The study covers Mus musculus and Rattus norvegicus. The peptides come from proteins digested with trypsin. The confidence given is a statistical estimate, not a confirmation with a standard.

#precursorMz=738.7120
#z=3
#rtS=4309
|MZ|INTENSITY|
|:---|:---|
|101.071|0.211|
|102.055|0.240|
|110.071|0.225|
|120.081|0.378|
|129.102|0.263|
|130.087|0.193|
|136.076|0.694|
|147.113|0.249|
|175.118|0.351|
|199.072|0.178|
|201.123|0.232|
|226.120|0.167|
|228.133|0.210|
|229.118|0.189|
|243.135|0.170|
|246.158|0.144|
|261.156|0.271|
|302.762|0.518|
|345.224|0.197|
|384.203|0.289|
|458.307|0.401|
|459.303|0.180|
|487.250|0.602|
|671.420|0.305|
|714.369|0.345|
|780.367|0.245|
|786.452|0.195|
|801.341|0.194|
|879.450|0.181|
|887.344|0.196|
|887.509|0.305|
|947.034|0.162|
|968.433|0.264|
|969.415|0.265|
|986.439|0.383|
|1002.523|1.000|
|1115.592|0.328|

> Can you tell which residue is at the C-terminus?
The residue is arginine (R).

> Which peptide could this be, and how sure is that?
#1 FHVDWDSVLIDTDNVIVAR (0.99)

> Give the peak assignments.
{"y1": 175.118, "y2": 246.158, "y3": 345.224, "y4": 458.307, "y6": 671.420, "y7": 786.452, "y8": 887.509, "y9": 1002.523, "y10": 1115.592, "b3": 384.203, "b8": 986.439, "b8-H2O": 968.433, "internal ID-CO": 201.123, "internal ID": 229.118, "imm H": 110.071, "imm F": 120.081}

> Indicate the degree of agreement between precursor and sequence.
m/z (calc) = 738.7112; error = +1.1 ppm.

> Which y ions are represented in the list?
y1, y2, y3, y4, y6, y7, y8, y9 and y10.